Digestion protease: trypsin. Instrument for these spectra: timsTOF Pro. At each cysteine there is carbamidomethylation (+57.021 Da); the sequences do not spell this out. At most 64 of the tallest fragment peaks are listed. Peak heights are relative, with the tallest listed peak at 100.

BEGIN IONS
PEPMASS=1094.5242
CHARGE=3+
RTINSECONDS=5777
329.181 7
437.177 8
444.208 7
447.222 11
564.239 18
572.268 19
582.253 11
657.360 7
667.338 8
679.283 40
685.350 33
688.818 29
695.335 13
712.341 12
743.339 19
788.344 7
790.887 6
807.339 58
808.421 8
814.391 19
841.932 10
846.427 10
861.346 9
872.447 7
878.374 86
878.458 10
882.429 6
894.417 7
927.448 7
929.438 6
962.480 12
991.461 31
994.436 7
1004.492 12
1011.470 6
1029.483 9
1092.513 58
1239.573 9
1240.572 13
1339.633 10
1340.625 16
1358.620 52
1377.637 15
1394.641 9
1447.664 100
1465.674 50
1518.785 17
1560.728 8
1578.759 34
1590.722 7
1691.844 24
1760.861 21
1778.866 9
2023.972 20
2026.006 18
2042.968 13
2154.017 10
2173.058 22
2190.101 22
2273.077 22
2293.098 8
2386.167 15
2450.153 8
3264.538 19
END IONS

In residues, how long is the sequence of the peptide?
Peptide length = 29 residues.

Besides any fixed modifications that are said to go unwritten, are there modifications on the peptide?
Yes, it has oxidation on M28.

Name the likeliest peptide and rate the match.
AAVSDQLENTYTTALLSYTFTLAQNQDM[Oxidation]R
Confidence in the match: 99%

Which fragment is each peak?
- y3 +DM[Oxidation]R, 437.177
- y5 +NQ, 679.283
- y6 +Q, 807.339
- y7 +A, 878.374
- y8 +L, 991.461
- y9 +T, 1092.513
- y10 +F, 1239.573
- y11 +T, 1340.625
- y13 +SY, 1590.722
- b4, 329.181
- b5 +D, 444.208
- b6 +Q, 572.268
- b7 +L, 685.350
- b8 +E, 814.391
- b10 +NT, 1029.483
- b13 +YTT, 1394.641
- b14 +A, 1465.674
- b15 +L, 1578.759
- b16 +L, 1691.844
- b17 +S, 1778.866
- b19 +YT, 2042.968
- y7-NH3, 861.346
- y12-H2O^2, 743.339
- y21-H2O, 2450.153
- b7-H2O, 667.338
- b10-H2O, 1011.470
- b14-H2O, 1447.664
- b17-H2O, 1760.861
- b21-H2O, 2273.077
- b22-H2O, 2386.167
- a7, 657.360
- y10+i, 1240.572

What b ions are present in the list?
b4, b5, b6, b7, b8, b10, b13, b14, b15, b16, b17 and b19.

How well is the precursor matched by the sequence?
Theoretical m/z 1094.5259; mass error -1.5 ppm.